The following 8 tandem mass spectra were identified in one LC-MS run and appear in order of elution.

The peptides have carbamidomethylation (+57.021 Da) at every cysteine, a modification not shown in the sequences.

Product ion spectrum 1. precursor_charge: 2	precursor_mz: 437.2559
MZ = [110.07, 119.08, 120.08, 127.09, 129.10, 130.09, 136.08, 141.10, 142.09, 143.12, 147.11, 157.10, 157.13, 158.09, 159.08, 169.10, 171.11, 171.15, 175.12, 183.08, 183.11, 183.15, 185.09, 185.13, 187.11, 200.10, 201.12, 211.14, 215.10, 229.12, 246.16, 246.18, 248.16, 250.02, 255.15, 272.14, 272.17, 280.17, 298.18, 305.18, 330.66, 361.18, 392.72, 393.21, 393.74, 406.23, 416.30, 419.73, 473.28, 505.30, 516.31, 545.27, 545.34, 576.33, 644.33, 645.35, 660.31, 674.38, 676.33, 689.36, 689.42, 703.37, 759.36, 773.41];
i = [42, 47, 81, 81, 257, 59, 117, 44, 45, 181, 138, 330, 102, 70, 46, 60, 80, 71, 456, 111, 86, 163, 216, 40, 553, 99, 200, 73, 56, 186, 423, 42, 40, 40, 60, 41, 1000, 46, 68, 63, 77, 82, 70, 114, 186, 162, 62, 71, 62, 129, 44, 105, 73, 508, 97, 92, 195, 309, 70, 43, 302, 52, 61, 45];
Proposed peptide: SPIAVTGTK
Confidence: 99%
Modifications: none; Formula: C38H68N10O13; Monoisotopic mass: 872.4967 Da
What each peak is:
y1-H2O: 129.10
y1-NH3: 130.09
y1: 147.11
a2: 157.10
b2: 185.09
y2: 248.16
b3-H2O: 280.17
b3: 298.18
y3: 305.18
y8^2+: 393.74
y4: 406.23
y5: 505.30
y6: 576.33
y7: 689.42

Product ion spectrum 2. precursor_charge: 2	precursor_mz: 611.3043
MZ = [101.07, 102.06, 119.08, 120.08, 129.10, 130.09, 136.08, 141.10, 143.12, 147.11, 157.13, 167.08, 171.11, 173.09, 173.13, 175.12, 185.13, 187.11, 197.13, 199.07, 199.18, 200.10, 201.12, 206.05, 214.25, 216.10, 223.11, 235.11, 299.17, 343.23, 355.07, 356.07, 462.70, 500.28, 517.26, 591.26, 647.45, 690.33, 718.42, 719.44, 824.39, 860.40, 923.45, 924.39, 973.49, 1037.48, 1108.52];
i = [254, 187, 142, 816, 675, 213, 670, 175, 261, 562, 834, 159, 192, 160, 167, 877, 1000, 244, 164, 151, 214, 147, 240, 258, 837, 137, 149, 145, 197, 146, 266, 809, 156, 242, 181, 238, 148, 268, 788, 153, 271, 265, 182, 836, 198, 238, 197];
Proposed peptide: IALSM[+15.9949]VEDAEK
Confidence: 99%
Modifications: oxidation on M5; Formula: C51H88N12O20S; Monoisotopic mass: 1220.5959 Da
What each peak is:
imm(E): 102.06
y1-H2O: 129.10
y1-NH3: 130.09
y1: 147.11
a2: 157.13
b2: 185.13
y8^2+: 462.70
y5: 591.26
y6: 690.33
y8-CH4SO: 860.40
y8: 924.39
y9-CH4SO: 973.49
y9: 1037.48
y10: 1108.52

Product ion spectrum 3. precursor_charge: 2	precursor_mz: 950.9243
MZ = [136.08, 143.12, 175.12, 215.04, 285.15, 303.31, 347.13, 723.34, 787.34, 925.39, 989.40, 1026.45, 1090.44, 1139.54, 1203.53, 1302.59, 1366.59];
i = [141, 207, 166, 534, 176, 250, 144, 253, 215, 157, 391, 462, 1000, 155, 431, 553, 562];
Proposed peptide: GINSYYLTSDGGTM[+15.9949]SYR
Confidence: 90%
Modifications: oxidation on M14; Formula: C81H121N21O30S; Monoisotopic mass: 1899.8309 Da
What each peak is:
imm(Y): 136.08
a2: 143.12
y1: 175.12
b3: 285.15
y7-CH4SO: 723.34
y7: 787.34
y9: 989.40
y10-CH4SO: 1026.45
y10: 1090.44
y11-CH4SO: 1139.54
y11: 1203.53
y12-CH4SO: 1302.59
y12: 1366.59

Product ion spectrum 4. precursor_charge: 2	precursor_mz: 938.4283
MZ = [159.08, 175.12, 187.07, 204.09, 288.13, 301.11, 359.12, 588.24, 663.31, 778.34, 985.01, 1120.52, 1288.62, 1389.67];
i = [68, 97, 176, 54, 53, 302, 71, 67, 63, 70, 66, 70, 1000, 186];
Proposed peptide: DANWTPATAAVDCDGALK
Confidence: 90%
Modifications: only the fixed ones; Formula: C79H122N22O29S; Monoisotopic mass: 1874.8469 Da
What each peak is:
a2: 159.08
b2: 187.07
int. WT: 288.13
b3: 301.11
b5: 588.24
y6: 663.31
y7: 778.34
y11: 1120.52
y13: 1288.62
y14: 1389.67

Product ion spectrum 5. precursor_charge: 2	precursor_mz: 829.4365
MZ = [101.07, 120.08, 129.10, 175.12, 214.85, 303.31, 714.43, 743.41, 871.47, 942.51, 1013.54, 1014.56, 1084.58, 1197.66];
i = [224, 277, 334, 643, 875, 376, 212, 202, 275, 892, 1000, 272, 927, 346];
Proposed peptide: SSQSALAAAQAQLANAR
Confidence: 90%
Modifications: none; Formula: C67H116N24O25; Monoisotopic mass: 1656.8543 Da
What each peak is:
imm(Q): 101.07
y1: 175.12
y7: 743.41
y8: 871.47
y9: 942.51
y10: 1013.54
y11: 1084.58
y12: 1197.66

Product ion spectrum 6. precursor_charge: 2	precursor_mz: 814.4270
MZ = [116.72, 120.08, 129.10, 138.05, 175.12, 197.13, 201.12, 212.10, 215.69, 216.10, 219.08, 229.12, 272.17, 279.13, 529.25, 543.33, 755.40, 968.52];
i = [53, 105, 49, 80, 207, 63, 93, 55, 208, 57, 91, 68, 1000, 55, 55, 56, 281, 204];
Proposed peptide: AM[+15.9949]LNTLNVGPTLDPR
Confidence: 90%
Modifications: oxidation on M2; Formula: C69H118N20O23S; Monoisotopic mass: 1626.8399 Da
What each peak is:
y1: 175.12
int. LD-CO: 201.12
int. NT: 216.10
b2: 219.08
int. LD: 229.12
y2: 272.17
b5-H2O: 529.25
y7: 755.40
y9: 968.52

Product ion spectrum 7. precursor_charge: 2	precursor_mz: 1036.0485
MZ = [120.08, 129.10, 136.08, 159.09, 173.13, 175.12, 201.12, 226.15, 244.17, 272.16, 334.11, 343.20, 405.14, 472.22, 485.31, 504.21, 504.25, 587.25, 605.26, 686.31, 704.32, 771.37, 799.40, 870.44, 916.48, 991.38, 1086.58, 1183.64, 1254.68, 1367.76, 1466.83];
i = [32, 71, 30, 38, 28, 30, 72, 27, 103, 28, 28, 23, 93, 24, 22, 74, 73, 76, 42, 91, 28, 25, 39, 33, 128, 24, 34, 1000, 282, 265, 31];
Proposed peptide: TVAAM[+15.9949]DVLAPGIGEIIGGSQR
Confidence: 99%
Modifications: oxidation on M5; Formula: C88H151N25O30S; Monoisotopic mass: 2070.0779 Da
What each peak is:
a2: 173.13
y1: 175.12
b2: 201.12
a3: 244.17
b3: 272.16
int. AM[+15.9949]D: 334.11
b4: 343.20
int. AAM[+15.9949]D: 405.14
b5-H2O: 472.22
y5: 504.25
b6-H2O: 587.25
b6: 605.26
b7-H2O: 686.31
b7: 704.32
b8-H2O: 799.40
b9-H2O: 870.44
y9: 916.48
y11: 1086.58
y12: 1183.64
y13: 1254.68
y14: 1367.76
y15: 1466.83

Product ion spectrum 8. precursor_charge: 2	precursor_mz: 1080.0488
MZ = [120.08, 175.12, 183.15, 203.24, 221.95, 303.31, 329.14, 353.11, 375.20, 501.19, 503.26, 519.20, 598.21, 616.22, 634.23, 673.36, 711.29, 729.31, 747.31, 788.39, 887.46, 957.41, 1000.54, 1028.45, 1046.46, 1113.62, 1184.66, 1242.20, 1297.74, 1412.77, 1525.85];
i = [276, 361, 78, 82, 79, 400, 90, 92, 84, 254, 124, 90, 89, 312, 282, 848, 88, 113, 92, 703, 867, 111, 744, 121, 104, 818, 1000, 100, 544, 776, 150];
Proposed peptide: SGTTGDDIDLALLVDGLQAER
Confidence: 99%
Modifications: none; Formula: C90H151N25O36; Monoisotopic mass: 2158.0754 Da
What each peak is:
y1: 175.12
b4-H2O: 329.14
y3: 375.20
b6-H2O: 501.19
y4: 503.26
b6: 519.20
b7-H2O: 616.22
b7: 634.23
y6: 673.36
b8-H2O: 729.31
b8: 747.31
y7: 788.39
y8: 887.46
b10-H2O: 957.41
y9: 1000.54
b11-H2O: 1028.45
b11: 1046.46
y10: 1113.62
y11: 1184.66
y12: 1297.74
y13: 1412.77
y14: 1525.85

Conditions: Protease for the digest: trypsin. Mass spectrometer: Q Exactive HF.